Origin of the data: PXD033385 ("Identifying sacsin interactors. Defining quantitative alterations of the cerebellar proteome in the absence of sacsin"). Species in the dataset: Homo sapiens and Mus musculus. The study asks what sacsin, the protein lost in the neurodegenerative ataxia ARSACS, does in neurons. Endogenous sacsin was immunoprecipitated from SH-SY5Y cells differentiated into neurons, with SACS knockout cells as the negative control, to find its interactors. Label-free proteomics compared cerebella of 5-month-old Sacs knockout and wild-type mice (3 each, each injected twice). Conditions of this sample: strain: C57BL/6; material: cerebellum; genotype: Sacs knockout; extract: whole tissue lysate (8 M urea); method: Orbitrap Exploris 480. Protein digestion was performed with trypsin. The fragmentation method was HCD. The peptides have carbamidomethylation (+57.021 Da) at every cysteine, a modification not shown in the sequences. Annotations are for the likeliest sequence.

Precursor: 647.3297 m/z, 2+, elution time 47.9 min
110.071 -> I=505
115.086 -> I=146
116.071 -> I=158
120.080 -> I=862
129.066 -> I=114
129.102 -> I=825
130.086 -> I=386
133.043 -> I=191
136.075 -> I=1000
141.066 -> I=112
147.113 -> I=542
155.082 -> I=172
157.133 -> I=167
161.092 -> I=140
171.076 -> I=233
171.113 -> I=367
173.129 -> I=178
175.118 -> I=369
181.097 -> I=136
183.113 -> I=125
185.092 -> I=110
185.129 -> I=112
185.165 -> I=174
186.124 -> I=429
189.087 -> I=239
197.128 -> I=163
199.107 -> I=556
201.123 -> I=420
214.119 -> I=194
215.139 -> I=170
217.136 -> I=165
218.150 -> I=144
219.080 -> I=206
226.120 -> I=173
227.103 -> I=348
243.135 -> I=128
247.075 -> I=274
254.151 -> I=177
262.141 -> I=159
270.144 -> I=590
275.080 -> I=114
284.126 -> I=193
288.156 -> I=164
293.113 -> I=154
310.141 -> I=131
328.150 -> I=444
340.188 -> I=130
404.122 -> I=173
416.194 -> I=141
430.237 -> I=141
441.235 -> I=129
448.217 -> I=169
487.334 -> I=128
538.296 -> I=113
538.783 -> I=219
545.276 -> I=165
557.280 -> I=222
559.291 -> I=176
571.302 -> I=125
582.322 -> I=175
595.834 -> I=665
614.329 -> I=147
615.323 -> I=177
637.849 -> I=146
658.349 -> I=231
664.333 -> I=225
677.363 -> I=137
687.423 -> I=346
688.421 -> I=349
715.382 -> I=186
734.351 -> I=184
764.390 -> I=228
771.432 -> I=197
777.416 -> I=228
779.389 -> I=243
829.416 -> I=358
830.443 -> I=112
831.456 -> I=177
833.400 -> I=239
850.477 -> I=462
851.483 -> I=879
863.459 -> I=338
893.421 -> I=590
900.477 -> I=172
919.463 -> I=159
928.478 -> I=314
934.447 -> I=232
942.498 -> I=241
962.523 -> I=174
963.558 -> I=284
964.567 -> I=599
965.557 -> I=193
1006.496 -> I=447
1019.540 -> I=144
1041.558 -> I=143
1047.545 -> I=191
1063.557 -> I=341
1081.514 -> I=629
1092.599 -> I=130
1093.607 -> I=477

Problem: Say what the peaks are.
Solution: 129.102: y1-H2O | 270.144: b3-H2O | 893.421: y7 | 147.113: y1 | 1006.496: y8 | 130.086: y1-NH3 | 829.416: b8-NH3 | 779.389: y6 | 189.087: b2 | 171.076: b2-H2O | 715.382: y6-CH4SO | 448.217: y3 | 288.156: b3 | 262.141: y2 | 161.092: a2

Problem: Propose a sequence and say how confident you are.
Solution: STVINAM[Oxidation]LWDK
Probability: 0.99
Next best: none close

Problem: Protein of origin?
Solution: Mitofusin-2 (MFN2, O95140, Homo sapiens), residues 110 to 120; the same sequence is also encoded elsewhere (other genes: 1).

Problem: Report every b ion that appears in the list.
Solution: b2 and b3.

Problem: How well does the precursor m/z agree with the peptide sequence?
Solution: Calculated m/z: 647.3290; error: +1.1 ppm.